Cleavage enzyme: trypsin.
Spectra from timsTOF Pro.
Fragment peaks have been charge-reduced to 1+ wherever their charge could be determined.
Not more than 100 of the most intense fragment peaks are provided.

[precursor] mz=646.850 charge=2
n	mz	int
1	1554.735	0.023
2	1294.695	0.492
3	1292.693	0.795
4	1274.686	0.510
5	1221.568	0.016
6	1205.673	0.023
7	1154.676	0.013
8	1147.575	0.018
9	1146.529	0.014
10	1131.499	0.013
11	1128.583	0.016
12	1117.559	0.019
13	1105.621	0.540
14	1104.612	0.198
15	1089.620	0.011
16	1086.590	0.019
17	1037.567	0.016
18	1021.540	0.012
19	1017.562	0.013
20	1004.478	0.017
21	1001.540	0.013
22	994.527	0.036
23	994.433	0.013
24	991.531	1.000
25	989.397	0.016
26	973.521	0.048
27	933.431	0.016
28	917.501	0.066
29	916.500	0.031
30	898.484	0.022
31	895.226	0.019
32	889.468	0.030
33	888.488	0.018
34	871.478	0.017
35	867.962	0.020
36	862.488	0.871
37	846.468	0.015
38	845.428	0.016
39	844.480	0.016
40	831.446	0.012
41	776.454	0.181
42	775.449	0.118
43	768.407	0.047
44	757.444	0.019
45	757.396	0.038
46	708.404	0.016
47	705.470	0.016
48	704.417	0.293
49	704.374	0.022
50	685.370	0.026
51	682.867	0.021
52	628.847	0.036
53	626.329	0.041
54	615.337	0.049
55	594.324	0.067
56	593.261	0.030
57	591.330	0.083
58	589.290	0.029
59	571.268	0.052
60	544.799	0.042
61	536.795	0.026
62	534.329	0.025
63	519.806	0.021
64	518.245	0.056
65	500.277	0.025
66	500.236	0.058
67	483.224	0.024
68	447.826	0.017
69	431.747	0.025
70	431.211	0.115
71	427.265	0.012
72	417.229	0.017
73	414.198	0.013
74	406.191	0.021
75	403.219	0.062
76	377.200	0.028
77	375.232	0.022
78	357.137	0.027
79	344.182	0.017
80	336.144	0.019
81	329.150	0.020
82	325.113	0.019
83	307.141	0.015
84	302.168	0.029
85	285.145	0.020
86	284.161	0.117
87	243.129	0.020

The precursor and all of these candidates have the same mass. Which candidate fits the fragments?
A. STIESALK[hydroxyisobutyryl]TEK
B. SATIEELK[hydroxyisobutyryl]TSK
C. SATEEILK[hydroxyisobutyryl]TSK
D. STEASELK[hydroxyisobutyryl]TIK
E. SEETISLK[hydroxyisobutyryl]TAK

Best fit: A
The counts of b and y ions that match are 15 for A, 1 for B, 1 for C, 2 for D and 1 for E.

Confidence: very likely, 90%
Explained peaks:
377.200 y3+
591.330 y4+
704.417 y5+
775.449 y6+
862.488 y7+
431.747 y7++
991.531 y8+
1104.612 y9+
1205.673 y10+
302.168 b3+
431.211 b4+
518.245 b5+
589.290 b6+
916.500 b8+
1017.562 b9+
757.444 y6-H2O+
844.480 y7-H2O+
973.521 y8-H2O+
1086.590 y9-H2O+
594.324 y10-H2O++
284.161 b3-H2O+
500.236 b5-H2O+
571.268 b6-H2O+
898.484 b8-H2O+
500.277 b9-H2O++
1128.583 b10-H2O+
403.219 a4+
1292.693 precursor+
344.182 TIE internal